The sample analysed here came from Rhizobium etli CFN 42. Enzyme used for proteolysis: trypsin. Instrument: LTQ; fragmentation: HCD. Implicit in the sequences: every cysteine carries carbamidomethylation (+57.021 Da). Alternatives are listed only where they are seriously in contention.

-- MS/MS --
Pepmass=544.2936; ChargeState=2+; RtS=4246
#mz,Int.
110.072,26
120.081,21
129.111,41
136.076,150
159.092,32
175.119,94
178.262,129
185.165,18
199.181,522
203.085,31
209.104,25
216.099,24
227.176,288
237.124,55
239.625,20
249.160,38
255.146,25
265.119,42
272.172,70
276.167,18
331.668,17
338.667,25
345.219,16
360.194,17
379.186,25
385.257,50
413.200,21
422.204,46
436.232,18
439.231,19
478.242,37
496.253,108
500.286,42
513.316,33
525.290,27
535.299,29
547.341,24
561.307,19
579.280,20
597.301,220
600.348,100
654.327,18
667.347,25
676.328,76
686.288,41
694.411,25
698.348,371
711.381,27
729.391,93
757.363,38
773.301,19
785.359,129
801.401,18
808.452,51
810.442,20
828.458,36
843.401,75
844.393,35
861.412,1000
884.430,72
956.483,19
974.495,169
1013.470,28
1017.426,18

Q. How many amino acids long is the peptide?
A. 9 residues.

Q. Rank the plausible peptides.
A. ILYTTGYTR (very high, 99%)

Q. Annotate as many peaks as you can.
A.
Imm-Y 136.076
y1 175.119
a2 199.181
b2 227.176
internal YT-CO 237.124
y4-H2O^2 239.625
internal YT 265.119
y2 276.167
y3-NH3 422.204
y3 439.231
y4-H2O 478.242
y4 496.253
y5 597.301
y6 698.348
y7-H2O 843.401
y7-NH3 844.393
y7 861.412
y8-H2O 956.483
y8 974.495
Apparently also in the isolation window: EPAPDHGVVESQLPR, 3+, precursor 544.28. Ions: y2 272.172, y3 385.257, y4 513.316, y5 600.348, y6 729.391, y7 828.458